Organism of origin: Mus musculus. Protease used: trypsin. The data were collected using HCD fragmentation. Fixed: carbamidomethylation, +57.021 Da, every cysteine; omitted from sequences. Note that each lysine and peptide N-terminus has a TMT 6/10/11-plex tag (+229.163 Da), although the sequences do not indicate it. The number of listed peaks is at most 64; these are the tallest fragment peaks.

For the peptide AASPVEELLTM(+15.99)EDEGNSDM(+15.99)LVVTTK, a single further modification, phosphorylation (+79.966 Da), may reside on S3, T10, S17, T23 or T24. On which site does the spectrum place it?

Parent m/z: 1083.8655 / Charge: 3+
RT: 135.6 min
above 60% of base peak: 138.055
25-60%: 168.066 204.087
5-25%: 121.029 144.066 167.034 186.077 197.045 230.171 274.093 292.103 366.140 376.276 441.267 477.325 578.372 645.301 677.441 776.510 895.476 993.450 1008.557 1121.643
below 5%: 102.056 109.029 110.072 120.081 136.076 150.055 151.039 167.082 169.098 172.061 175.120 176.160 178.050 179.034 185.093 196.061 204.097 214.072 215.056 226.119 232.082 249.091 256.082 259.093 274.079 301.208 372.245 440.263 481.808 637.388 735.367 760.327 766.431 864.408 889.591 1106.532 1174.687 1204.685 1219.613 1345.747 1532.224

The modification lies on S3, hence AAS(+79.97)PVEELLTM(+15.99)EDEGNSDM(+15.99)LVVTTK. It is S3, and not T10, that fits b6 at 864.408, b7 at 993.450 and b8 at 1106.532. b6 at 864.408, b7 at 993.450 and b8 at 1106.532 can be matched with the modification on S3, but not with it on S17. S3 accounts for y3 at 578.372, y4 at 677.441 and y5 at 776.510, which T23 cannot do.

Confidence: confident
Assigned peaks: 102.056 -> Imm-E, 230.171 -> tag ion, 301.208 -> b1, 372.245 -> b2, 376.276 -> y1, 441.267 -> b3-H3PO4, 477.325 -> y2, 578.372 -> y3, 637.388 -> b5-H3PO4, 677.441 -> y4, 735.367 -> b5, 766.431 -> b6-H3PO4, 776.510 -> y5, 864.408 -> b6, 889.591 -> y6, 895.476 -> b7-H3PO4, 993.450 -> b7, 1008.557 -> b8-H3PO4, 1106.532 -> b8, 1121.643 -> b9-H3PO4, 1174.687 -> y9-CH4SO, 1219.613 -> b9, 1345.747 -> y11-CH4SO